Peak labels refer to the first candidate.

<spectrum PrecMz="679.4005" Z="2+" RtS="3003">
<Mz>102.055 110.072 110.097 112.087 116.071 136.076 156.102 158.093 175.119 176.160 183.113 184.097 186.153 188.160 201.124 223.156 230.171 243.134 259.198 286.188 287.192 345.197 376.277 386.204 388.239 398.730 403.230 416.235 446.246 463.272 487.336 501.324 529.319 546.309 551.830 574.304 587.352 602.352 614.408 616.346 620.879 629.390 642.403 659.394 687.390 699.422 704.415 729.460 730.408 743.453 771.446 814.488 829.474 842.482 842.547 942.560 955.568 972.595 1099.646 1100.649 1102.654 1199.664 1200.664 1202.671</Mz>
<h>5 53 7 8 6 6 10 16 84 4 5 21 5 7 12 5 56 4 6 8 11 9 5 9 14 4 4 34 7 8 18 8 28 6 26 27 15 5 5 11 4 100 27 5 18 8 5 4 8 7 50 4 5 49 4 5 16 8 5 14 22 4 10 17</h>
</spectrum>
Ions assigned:
m/z 175.119: y1
m/z 403.230: y2
m/z 587.352: y4
m/z 829.474: y6
m/z 942.560: y7
m/z 287.192: b1
m/z 416.235: b2
m/z 529.319: b3
m/z 642.403: b4
m/z 771.446: b5
m/z 842.482: b6
m/z 955.568: b7
m/z 158.093: y1-17
m/z 386.204: y2-17
m/z 463.272: y7-17^2
m/z 259.198: a1
m/z 388.239: a2
m/z 501.324: a3
m/z 614.408: a4
m/z 743.453: a5
m/z 814.488: a6
m/z 102.055: imm. E
m/z 112.087: imm. R-17
m/z 230.171: whole tag
Assignment: (tmt)-GELLEAIK(succ)R - strong
Modifications: a TMT 6/10/11-plex tag on the N-terminus and succinylation on K8 | Molecular formula: C57[13C]4H105N14[15N]O19 | Calculated monoisotopic mass: 1356.7816 Da | Share of listed intensity explained: 48% | Cleavages seen: 8 of 8 | From protein: Superoxide dismutase [Mn], mitochondrial (Sod2, P09671) | Position in protein: 115-123 | Protein's organism: Mus musculus | Measured neutral mass: 1356.786 Da | Residues the ladder does not order: none

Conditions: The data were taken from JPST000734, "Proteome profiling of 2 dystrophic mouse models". The sample is from Mus musculus. Sample details: strain: C57BL/6 background; material: tibialis anterior muscle; health: mixed: healthy and Duchenne muscular dystrophy models; time: 16 weeks of age; multiplexed genotypes: wild type, mdx, mdx52 (3 mice each); fraction: IEF fraction 33. Proteolytic enzyme: trypsin. MS2 spectra: HCD, acquired on Q Exactive.